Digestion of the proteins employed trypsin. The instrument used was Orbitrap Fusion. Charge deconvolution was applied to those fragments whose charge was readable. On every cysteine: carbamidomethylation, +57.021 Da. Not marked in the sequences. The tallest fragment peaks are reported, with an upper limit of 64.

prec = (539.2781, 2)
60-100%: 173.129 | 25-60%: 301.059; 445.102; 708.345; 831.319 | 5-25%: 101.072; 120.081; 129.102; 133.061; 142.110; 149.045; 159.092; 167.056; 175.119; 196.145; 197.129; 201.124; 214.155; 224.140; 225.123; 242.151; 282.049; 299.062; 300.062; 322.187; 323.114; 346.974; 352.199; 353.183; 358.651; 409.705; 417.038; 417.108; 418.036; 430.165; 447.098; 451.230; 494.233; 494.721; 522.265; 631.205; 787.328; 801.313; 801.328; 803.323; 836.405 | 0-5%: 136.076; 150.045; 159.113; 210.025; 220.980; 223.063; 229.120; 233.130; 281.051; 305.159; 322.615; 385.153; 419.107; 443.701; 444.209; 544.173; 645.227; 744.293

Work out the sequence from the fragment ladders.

The neutral mass calculated from the precursor m/z 539.2781 and charge 2+ is 1076.542 Da.

Take water plus a proton (19.018) as the start and read the y series from the C-terminus:
y1 175.119: +156.101 = R
y2 322.187: +147.068 = F
y3 451.230: +129.043 = E
y4 522.265: +71.035 = A
y5 708.345: +186.080 = W
y6 836.405: +128.060 = Q
Taking the last y ion from MH+ leaves 241.14 = a gap, perhaps L/I + Q

That gives <gap 241.14>QWAEFR; these steps do not settle the rest.

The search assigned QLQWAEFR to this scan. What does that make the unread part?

QL accounts for the 241.14 gap (calc. 241.143).
Calculated mass 1076.540 Da; observed 1076.542 Da.

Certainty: 0.99
Matched peaks: 101.072 = a1; 120.081 = F immonium; 159.092 = W immonium; 175.119 = y1; 214.155 = a2; 224.140 = b2-18; 225.123 = b2-17; 242.151 = b2; 305.159 = y2-17; 322.187 = y2; 352.199 = b3-18; 353.183 = b3-17; 409.705 = y6-18(2+); 451.230 = y3; 522.265 = y4; 708.345 = y5; 836.405 = y6